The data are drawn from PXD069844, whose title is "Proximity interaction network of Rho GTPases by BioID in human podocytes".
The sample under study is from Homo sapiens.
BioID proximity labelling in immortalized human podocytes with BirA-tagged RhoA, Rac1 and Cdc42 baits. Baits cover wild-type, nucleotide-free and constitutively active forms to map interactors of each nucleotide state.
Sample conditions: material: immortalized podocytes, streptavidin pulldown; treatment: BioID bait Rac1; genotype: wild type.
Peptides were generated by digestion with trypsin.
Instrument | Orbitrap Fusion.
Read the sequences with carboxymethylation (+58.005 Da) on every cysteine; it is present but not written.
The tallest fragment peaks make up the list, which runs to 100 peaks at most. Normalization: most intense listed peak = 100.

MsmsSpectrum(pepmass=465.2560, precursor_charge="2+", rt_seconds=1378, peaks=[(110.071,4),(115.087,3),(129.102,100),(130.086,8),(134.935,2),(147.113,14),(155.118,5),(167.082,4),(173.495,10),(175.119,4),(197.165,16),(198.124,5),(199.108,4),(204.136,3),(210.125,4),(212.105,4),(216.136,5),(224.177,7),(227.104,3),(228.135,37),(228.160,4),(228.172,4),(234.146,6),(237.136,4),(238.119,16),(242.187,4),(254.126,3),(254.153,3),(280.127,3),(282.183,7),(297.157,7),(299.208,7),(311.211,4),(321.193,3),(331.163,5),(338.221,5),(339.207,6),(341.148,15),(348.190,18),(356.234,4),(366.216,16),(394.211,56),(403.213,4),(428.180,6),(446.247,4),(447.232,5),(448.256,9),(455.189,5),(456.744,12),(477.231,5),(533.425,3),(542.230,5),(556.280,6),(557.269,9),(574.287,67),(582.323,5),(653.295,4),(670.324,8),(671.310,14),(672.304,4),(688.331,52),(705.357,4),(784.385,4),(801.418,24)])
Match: KINPENSK, 99%
Mass error: -0.4 ppm
Matched intensity: 59%
Bond coverage: 7 of 7
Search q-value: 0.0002
From protein: Nuclear migration protein nudC (NUDC, Q9Y266)
Position in protein: 268-275
Measured neutral mass: 928.497 Da
Annotation: 129.10: y1-H2O+; 130.09: y1-NH3+; 147.11: y1+; 216.14: y2-H2O+; 224.18: b2-H2O+; 234.15: y2+; 242.19: b2+; 331.16: y3-NH3+; 338.22: b3-H2O+; 339.21: b3-NH3+; 341.15: int(NPE); 348.19: y3+; 356.23: b3+; 428.18: int(PENS); 455.19: int(NPEN); 456.74: p-NH3++; 477.23: y4+; 556.28: y5-H2O+; 557.27: y5-NH3+; 574.29: y5+; 582.32: b5+; 670.32: y6-H2O+; 671.31: y6-NH3+; 688.33: y6+; 784.39: y7-NH3+; 801.42: y7+